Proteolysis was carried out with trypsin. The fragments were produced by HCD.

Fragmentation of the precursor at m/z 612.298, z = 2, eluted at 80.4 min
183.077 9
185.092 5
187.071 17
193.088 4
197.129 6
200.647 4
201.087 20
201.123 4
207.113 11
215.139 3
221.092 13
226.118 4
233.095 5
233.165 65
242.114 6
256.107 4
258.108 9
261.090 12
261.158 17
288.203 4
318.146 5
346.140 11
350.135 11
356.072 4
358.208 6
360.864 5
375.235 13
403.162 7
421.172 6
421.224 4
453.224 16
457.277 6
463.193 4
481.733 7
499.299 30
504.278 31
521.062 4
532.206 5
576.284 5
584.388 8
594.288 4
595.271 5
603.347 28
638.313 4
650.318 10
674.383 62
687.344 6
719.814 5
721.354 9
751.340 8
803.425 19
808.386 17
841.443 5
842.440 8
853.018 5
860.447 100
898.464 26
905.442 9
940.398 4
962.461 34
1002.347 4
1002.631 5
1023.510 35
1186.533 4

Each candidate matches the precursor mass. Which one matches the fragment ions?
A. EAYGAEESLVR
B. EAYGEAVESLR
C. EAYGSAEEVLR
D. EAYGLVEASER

Option B. Matched b and y ions stand at 6 for A, 10 for B, 6 for C and 5 for D.

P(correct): 99%
Annotated peaks: 860.447 [y8]; 674.383 [y6]; 1023.510 [y9]; 504.278 [y4]; 603.347 [y5]; 201.087 [b2]; 803.425 [y7]; 187.071 [int(GE)]; 375.235 [y3]; 221.092 [int(YG)]; 350.135 [int(YGE)]; 346.140 [b3-H2O]; 183.077 [b2-H2O]; 258.108 [int(GEA)]; 842.440 [y8-H2O]; 403.162 [b4-H2O]; 421.172 [b4]; 358.208 [y3-NH3]; 532.206 [b5-H2O]; 288.203 [y2]; 201.123 [int(SL)]
Probable co-eluting peptide: FIGPSAEM(ox)INK (2+, m/z 611.81): 261.158 [b2]; 650.318 [y5]; 721.354 [y6]; 808.386 [y7]; 905.442 [y8]; 962.461 [b9]